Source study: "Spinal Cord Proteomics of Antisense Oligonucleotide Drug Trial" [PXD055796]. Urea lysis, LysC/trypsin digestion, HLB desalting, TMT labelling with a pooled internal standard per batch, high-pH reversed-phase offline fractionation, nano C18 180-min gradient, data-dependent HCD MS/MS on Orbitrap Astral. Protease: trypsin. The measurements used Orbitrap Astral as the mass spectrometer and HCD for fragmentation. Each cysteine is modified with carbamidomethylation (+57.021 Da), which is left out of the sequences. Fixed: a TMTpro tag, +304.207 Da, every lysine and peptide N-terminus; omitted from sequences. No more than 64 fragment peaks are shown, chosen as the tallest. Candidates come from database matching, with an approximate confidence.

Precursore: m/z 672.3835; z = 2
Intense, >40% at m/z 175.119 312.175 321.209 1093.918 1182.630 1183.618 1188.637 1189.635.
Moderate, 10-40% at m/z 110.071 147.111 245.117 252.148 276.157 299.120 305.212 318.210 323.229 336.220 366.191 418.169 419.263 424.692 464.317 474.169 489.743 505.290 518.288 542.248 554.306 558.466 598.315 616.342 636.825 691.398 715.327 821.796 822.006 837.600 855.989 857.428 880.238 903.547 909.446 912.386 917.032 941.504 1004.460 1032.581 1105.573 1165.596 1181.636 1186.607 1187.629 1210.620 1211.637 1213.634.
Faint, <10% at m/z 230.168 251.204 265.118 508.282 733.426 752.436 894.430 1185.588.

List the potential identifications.
- AESVVLEHR, 99%

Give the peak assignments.
110.07 imm H
175.12 y1
305.21 tag ion
312.18 y2
505.29 b2
554.31 y4
691.40 b4
752.44 y6
903.55 b6
1032.58 b7

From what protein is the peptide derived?
Chitinase domain-containing protein 1 (CHID1, Q9BWS9), residues 57 to 65.

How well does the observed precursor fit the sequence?
The mass error is -0.4 ppm, as the calculated m/z is 672.3838.